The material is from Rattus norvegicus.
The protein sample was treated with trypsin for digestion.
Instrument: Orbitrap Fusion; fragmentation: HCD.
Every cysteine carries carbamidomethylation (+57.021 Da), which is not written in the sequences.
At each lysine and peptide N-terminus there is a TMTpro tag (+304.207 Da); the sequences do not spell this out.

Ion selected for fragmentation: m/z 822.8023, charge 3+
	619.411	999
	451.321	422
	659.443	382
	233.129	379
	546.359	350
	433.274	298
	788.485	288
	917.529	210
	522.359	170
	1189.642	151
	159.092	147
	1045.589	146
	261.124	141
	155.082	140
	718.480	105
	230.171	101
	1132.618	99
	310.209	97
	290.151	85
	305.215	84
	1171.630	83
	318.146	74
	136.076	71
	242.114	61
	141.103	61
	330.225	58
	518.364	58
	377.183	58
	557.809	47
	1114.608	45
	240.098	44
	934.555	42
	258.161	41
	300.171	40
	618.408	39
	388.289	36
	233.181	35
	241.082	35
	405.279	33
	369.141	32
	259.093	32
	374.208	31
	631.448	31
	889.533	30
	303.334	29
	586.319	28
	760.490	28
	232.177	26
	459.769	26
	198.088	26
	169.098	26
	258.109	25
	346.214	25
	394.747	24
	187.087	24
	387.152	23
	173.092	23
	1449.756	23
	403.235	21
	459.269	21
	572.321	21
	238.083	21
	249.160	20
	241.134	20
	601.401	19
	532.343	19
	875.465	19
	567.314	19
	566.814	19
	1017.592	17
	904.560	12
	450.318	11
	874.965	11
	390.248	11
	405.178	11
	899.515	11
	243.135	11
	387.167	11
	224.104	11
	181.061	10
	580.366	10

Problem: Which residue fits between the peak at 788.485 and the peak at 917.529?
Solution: Gap: 129.044 | Match: glutamate (E) | Residue mass: 129.043

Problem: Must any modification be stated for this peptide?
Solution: No, none.

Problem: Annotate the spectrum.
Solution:
  451.32 y1
  522.36 y2
  619.41 y3
  310.21 y3++
  718.48 y4
  904.56 y5
  433.27 b1
  546.36 b2
  659.44 b3
  788.49 b4
  917.53 b5
  1045.59 b6
  1132.62 b7
  1189.64 b8
  1449.76 b10
  601.40 y3-H2O
  899.52 b5-H2O
  1114.61 b7-H2O
  1171.63 b8-H2O
  405.28 a1
  518.36 a2
  631.45 a3
  760.49 a4
  889.53 a5
  1017.59 a6
  141.10 int. PA-CO
  155.08 int. GP
  169.10 int. PA
  224.10 int. SGP-H2O
  233.13 int. PY-CO
  240.10 int. EQ-H2O
  241.08 int. EE-H2O
  242.11 int. SGP
  243.14 int. IE
  258.11 int. EQ
  259.09 int. EE
  261.12 int. PY
  300.17 int. IW
  318.15 int. GPY
  369.14 int. EEQ-H2O
  374.21 int. PYI
  387.15 int. EEQ
  405.18 int. SGPY
  136.08 Imm-Y
  159.09 Imm-W
  305.22 cleaved tag

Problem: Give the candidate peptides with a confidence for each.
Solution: QIIEEQSGPYIWVPAK (0.99)

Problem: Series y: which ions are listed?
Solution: y1, y2, y3, y4 and y5.

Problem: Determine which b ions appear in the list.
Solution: b1, b2, b3, b4, b5, b6, b7, b8 and b10.

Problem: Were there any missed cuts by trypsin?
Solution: No.

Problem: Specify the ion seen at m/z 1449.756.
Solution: Assignment for m/z 1449.756: b10, i.e. the first 10 residues (QIIEEQSGPY), charge 1+.